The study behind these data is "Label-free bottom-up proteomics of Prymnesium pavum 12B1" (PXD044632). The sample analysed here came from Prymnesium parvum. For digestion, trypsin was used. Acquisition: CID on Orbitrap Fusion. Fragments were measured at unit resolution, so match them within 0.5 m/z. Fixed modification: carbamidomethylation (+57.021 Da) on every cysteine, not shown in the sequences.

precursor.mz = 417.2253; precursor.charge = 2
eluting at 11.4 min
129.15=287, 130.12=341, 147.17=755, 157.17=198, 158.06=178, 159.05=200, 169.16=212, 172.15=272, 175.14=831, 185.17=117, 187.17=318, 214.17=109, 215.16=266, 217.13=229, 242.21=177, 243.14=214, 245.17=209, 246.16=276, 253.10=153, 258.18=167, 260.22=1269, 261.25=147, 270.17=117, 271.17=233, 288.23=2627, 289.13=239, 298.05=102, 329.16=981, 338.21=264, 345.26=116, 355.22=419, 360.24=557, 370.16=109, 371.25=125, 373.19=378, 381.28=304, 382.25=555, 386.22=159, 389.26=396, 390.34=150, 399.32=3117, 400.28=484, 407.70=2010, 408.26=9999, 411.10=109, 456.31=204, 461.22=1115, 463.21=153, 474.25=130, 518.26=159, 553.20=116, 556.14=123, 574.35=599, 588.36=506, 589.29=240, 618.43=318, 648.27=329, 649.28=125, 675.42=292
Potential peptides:
1) TGTLTANR [0.99]
PTMs: none
Elemental formula: C33H60N12O13
Calculated monoisotopic mass: 832.4403 Da
Precursor error: -5.1 ppm
Cleavages seen: 5 of 7
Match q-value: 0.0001
Peak assignments: prec-18^2 408.26; b3 260.22; y4 461.22; y6-18^2 329.16; y1 175.14; y5 574.35; y3 360.24; b4-18 355.22; b4 373.19; y6 675.42; y6^2 338.21; y2-18 271.17; b5-18 456.31